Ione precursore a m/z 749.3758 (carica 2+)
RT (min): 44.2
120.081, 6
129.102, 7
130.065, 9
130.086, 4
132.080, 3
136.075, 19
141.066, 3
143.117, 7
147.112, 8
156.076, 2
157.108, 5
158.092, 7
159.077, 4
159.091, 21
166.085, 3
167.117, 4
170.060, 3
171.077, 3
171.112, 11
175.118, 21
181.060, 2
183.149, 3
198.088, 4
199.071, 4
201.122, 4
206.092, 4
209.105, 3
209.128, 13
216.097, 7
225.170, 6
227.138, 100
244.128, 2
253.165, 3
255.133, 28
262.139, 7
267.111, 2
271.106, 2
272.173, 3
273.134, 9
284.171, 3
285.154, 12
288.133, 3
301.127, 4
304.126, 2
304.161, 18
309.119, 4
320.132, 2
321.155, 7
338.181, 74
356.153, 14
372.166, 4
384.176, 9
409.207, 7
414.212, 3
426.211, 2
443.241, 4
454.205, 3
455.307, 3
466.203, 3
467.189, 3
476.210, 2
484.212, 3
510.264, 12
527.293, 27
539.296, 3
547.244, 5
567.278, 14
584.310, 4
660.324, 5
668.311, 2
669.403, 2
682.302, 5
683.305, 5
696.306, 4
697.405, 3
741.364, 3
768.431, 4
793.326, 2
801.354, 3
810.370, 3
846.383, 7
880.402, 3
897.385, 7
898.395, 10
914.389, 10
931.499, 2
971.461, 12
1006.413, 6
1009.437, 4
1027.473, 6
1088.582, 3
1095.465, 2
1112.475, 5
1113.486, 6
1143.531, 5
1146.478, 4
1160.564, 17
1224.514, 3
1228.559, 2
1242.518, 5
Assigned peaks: 175.118: y1 +R, 338.181: y2 +Y, 801.354: y6, 971.461: y8 +GI, 1228.559: y11 +AAD, 527.293: b5, 584.310: b6 +G, 697.405: b7 +I, 768.431: b8 +A, 931.499: b9 +Y, 1160.564: b11 +ND, 157.108: y1-H2O, 158.092: y1-NH3, 321.155: y2-NH3, 253.165: b2-NH3, 510.264: b5-NH3, 567.278: b6-NH3, 1143.531: b11-NH3, 669.403: a7, 136.075: Imm-Y
Putative IDs:
1. RLAADGIAYNDYR, 99%
Modifications: none | Precursor error: -0.1 ppm | Matched intensity: 32% | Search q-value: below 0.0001 | From protein: Chaperone SurA (surA, B4F2I0) | Protein's organism: Proteus mirabilis | Neutral mass: 1496.737 Da
Probable co-eluting peptide: VANWLSSQQQHAE (2+), giving 171.112: b2, 285.154: b3, 356.153: y3, 484.212: y4, 914.389: y8, 1027.473: y9

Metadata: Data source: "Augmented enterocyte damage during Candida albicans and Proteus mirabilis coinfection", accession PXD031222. The study covers Candida albicans and Proteus mirabilis HI4320. The sample: strain: HI4320; medium: KBM cell culture medium; treatment: none (unconditioned medium); time: 5 h. Proteolysis was carried out with trypsin. MS used: Q Exactive HF.